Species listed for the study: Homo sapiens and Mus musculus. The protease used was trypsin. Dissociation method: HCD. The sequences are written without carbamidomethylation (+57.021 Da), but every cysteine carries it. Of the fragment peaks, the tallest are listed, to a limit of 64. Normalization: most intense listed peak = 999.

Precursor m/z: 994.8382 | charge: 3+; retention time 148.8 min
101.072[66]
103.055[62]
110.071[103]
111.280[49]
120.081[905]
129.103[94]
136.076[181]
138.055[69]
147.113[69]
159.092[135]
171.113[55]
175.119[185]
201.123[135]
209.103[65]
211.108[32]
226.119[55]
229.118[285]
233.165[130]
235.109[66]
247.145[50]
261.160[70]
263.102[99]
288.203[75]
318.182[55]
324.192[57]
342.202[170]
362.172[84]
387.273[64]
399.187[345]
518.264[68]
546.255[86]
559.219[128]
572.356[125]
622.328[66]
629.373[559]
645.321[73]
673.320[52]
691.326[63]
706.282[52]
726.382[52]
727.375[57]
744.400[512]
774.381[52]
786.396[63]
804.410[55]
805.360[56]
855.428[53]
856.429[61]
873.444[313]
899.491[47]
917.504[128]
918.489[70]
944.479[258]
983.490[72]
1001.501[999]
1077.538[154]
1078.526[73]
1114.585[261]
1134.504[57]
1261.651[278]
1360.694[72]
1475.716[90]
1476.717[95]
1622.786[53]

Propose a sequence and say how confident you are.
EVIFN(+0.98)SLLCPSVDFVFLGAEDGGQVLR 0.95

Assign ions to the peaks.
y10+ at 1001.501; F immonium at 120.081; y6+ at 629.373; y7+ at 744.400; PSVD internal at 399.187; y8+ at 873.444; b2+ at 229.118; y12+ at 1261.651; y11+ at 1114.585; y9+ at 944.479; y1+ at 175.119; b3+ at 342.202; b9+ at 1077.538; a2+ at 201.123; IF-CO internal at 233.165; b8+ at 917.504; y5+ at 572.356; FN(+0.98) internal at 263.102; b13+ isotope at 1476.717; b13+ at 1475.716; PSVDF internal at 546.255; VDF internal at 362.172; y2+ at 288.203; PSVDFV internal at 645.321; y10-H2O+ at 983.490; b12+ at 1360.694; IF internal at 261.160; Q immonium at 101.072; y12-H2O++ at 622.328; FN(+0.98)-CO internal at 235.109; y3+ at 387.273; b6+ at 691.326; b7-H2O+ at 786.396; y7-NH3+ at 727.375; b3-H2O+ at 324.192; FLG internal at 318.182; LG internal at 171.113; b7+ at 804.410; b14+ at 1622.786; y8-H2O+ at 855.428; b6-H2O+ at 673.320; y7-H2O+ at 726.382; FV internal at 247.145; b8-H2O+ at 899.491; b2-H2O+ at 211.108

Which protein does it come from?
Alpha-2-macroglobulin (A2M, Q7SIH1, Bos taurus), residues 914 to 940.

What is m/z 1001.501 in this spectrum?
Ion: y10+. m/z: 1001.501. Corresponds to the last 10 residues (GAEDGGQVLR), charge 1+.